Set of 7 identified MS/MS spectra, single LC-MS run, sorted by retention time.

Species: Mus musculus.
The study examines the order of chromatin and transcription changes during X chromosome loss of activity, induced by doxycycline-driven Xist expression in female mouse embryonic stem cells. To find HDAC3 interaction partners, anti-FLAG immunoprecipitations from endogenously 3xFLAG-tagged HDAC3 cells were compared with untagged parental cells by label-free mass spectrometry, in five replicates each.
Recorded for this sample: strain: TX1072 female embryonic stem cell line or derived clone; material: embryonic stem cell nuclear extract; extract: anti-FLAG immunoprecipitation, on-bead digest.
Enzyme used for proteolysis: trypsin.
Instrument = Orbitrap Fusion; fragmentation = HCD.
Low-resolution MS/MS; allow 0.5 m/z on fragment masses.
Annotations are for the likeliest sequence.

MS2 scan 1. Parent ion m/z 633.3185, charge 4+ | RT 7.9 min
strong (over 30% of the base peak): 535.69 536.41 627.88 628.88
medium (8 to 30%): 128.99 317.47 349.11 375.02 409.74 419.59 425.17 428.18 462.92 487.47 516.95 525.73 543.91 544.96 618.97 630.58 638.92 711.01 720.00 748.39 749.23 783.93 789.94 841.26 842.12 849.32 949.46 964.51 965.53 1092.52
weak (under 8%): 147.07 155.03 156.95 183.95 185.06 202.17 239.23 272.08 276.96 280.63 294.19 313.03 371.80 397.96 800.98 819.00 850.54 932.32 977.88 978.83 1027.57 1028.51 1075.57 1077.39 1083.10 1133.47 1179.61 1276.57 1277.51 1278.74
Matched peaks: 128.99 (a1 or y1-H2O) | 147.07 (y1) | 239.23 (y4²⁺) | 272.08 (b2) | 317.47 (y6²⁺) | 349.11 (y3) | 375.02 (y7²⁺) | 425.17 (y8²⁺) | 428.18 (a4) | 525.73 (y15³⁺) | 535.69 (b9²⁺) | 618.97 (b11-H2O²⁺) | 627.88 (b11²⁺) | 638.92 (y12²⁺) | 711.01 (b13-H2O²⁺) | 720.00 (b13²⁺) | 748.39 (y7) | 749.23 (y7 M+1) | 783.93 (b14²⁺) | 841.26 (b15²⁺) | 849.32 (y8) | 949.46 (b17²⁺) | 964.51 (y9) | 965.53 (y9 M+1) | 977.88 (b18²⁺) | 1027.57 (b19²⁺) | 1075.57 (y10-NH3) | 1092.52 (y10) | 1179.61 (y11) | 1276.57 (y12) | 1277.51 (y12 M+1)
Suggested sequence: RDALREQSNPSPSQDTDGVKTTK (99%)

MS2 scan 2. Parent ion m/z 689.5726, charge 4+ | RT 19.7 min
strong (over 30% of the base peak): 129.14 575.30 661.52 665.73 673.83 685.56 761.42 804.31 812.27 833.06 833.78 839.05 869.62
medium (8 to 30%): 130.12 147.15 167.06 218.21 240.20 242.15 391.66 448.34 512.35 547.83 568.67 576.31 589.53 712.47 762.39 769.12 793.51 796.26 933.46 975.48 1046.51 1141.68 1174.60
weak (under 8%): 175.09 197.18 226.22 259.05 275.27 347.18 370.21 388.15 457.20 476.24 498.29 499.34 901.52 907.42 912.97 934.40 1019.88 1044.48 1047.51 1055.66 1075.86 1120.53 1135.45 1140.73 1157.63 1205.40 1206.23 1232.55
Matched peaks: 129.14 (y1-H2O) | 147.15 (y1) | 218.21 (y2) | 242.15 (b2) | 347.18 (y3) | 370.21 (b3) | 476.24 (y4) | 665.73 (y16³⁺) | 761.42 (b6) | 762.39 (b6 M+1) | 769.12 (y12²⁺) | 796.26 (y19³⁺) | 812.27 (y13²⁺) | 839.05 (y20³⁺) | 869.62 (y14²⁺) | 933.46 (y15²⁺) | 1046.51 (y17-H2O²⁺) | 1055.66 (y17²⁺) | 1140.73 (b18²⁺) | 1205.40 (b19²⁺)
Suggested sequence: LKQM[+15.9949]EDEKNSFREQLEEEEEAK (99%)

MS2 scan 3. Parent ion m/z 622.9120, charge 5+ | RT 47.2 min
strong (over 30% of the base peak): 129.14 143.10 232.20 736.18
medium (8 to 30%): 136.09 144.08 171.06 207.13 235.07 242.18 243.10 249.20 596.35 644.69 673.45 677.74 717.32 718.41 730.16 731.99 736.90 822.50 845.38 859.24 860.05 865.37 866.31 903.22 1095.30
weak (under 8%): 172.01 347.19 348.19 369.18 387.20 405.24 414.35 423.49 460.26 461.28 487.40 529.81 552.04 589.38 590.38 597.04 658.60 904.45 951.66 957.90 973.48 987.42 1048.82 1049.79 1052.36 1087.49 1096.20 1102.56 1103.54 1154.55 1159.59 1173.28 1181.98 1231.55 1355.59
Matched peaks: 136.09 (Imm-Y) | 143.10 (a2) | 171.06 (b2) | 232.20 (y2) | 242.18 (b3) | 347.19 (y3) | 405.24 (b4) | 460.26 (y4) | 487.40 (y9²⁺) | 529.81 (y14³⁺) | 589.38 (y5) | 596.35 (y16³⁺ or b11-H2O²⁺) | 658.60 (y18³⁺) | 717.32 (y7) | 730.16 (y13²⁺) | 845.38 (y8) | 865.37 (y23³⁺) | 951.66 (y17²⁺) | 973.48 (y9) | 1095.30 (y20²⁺) | 1102.56 (y10) | 1103.54 (y10 M+1) | 1231.55 (y11)
Suggested sequence: GIAYIEFKSEADAEKNLEEKQGAEIDGR (99%)

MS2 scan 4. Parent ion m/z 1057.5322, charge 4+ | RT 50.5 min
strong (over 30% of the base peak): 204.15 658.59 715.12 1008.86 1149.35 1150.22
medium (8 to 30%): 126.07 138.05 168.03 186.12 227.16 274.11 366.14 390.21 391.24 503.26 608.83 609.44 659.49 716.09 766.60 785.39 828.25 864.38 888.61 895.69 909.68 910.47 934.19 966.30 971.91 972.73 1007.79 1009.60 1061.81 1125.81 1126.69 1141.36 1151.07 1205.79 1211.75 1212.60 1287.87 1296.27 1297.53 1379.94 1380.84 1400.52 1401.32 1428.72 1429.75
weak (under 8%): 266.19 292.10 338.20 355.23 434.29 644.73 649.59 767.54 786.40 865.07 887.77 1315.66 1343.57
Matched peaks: 338.20 (b3) | 366.14 (y6²⁺) | 391.24 (y3) | 608.83 (b12²⁺) | 658.59 (b13²⁺) | 715.12 (b14²⁺) | 766.60 (y22³⁺) | 828.25 (b16²⁺) | 887.77 (y16²⁺) | 909.68 (b17²⁺) | 966.30 (b18²⁺) | 971.91 (y18²⁺ or y27³⁺) | 1007.79 (y19²⁺) | 1149.35 (y22²⁺) | 1205.79 (y23²⁺) | 1297.53 (y37³⁺ or b13-H2O) | 1400.52 (y26²⁺) | 1428.72 (b14) | 1429.75 (b14 M+1)
Suggested sequence: SLHTASPSHGIQVLPEYLPADAPAPDQTDSSGQKKPDPFK (90%)

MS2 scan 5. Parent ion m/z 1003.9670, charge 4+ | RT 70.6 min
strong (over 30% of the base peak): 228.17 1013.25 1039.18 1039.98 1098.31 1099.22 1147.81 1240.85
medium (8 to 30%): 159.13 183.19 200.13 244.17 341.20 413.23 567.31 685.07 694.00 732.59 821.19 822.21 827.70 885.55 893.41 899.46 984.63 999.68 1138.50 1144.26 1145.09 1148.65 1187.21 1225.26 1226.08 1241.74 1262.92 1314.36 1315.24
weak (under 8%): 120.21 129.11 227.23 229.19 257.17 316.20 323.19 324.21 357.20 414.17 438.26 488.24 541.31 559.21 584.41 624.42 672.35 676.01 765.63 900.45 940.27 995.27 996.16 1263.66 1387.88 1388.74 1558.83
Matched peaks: 120.21 (Imm-F) | 159.13 (Imm-W) | 200.13 (a2) | 228.17 (b2) | 323.19 (b3-H2O) | 324.21 (b3-NH3) | 341.20 (b3) | 413.23 (y3) | 438.26 (b4-NH3) | 541.31 (y4) | 567.31 (b5-NH3) | 584.41 (b5) | 672.35 (y5) | 676.01 (y17³⁺) | 694.00 (b12²⁺) | 732.59 (y19³⁺) | 765.63 (y20³⁺) | 821.19 (y13²⁺) | 827.70 (y21³⁺) | 899.46 (b8) | 900.45 (b8 M+1) | 984.63 (y16²⁺) | 995.27 (b17²⁺) | 999.68 (parent-H2O⁴⁺) | 1013.25 (y17²⁺) | 1039.18 (y26³⁺) | 1098.31 (y19²⁺) | 1144.26 (y29³⁺) | 1147.81 (y20²⁺) | 1187.21 (b21²⁺ or y30³⁺) | 1225.26 (y31³⁺) | 1240.85 (y21²⁺) | 1262.92 (y32³⁺) | 1314.36 (y22²⁺) | 1387.88 (y23²⁺)
Suggested sequence: QVINEGEEPENFFWVGIGAQKPYDDDAEYMKHTR (90%)

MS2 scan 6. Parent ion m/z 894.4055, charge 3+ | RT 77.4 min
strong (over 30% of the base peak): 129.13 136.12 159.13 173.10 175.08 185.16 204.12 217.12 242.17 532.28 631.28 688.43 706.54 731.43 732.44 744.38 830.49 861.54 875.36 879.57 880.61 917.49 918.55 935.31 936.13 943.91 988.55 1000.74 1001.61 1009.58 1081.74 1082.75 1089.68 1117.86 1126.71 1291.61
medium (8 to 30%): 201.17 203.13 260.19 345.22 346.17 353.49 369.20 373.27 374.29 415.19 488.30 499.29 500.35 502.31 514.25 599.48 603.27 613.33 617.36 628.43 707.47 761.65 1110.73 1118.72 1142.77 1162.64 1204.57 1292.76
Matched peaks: 129.13 (y1-H2O) | 159.13 (y3²⁺) | 204.12 (y2) | 217.12 (b2) | 374.29 (y4) | 488.30 (y5) | 514.25 (b5-H2O) | 532.28 (b5) | 603.27 (a6 or y12²⁺) | 613.33 (b6-H2O) | 617.36 (y6) | 631.28 (b6) | 731.43 (y7) | 732.44 (y7 M+1) | 744.38 (b7) | 761.65 (y15²⁺) | 830.49 (y8) | 875.36 (b8) | 917.49 (y9) | 918.55 (y9 M+1) | 988.55 (y10) | 1089.68 (y11) | 1204.57 (y12) | 1291.61 (y13) | 1292.76 (y13 M+1)
Suggested sequence: TDEDAVLMDGLTESDTASVNENGLGK (99%)

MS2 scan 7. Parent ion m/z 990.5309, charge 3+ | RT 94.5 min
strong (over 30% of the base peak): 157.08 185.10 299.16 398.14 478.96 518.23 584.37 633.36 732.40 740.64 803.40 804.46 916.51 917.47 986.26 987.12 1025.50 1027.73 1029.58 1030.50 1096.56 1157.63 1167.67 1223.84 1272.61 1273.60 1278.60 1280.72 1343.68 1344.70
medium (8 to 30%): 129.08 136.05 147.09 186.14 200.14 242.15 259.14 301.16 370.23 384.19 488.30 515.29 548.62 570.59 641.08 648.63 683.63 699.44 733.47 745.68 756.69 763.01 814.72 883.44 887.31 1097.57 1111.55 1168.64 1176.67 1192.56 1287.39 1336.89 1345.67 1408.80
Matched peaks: 129.08 (y1-H2O) | 136.05 (Imm-Y) | 147.09 (y1) | 157.08 (a2) | 185.10 (b2) | 200.14 (y2-H2O) | 299.16 (b3) | 370.23 (a4) | 398.14 (b4) | 515.29 (y9²⁺ or y14-H2O³⁺) | 518.23 (y4) | 584.37 (b11²⁺) | 633.36 (y5) | 641.08 (b12²⁺) | 732.40 (y6) | 740.64 (b14²⁺) | 803.40 (y7) | 804.46 (y7 M+1) | 916.51 (y8) | 917.47 (y8 M+1) | 1025.50 (b9) | 1027.73 (b19²⁺) | 1029.58 (y9) | 1030.50 (y9 M+1) | 1096.56 (b10) | 1097.57 (b10 M+1) | 1157.63 (y10) | 1167.67 (b11) | 1168.64 (b11 M+1) | 1272.61 (y11) | 1273.60 (y11 M+1) | 1280.72 (b12) | 1343.68 (y12) | 1344.70 (y12 M+1) | 1408.80 (b13)
Suggested sequence: AINVQEEKIAALQAFADQLIAVDHYAK (99%)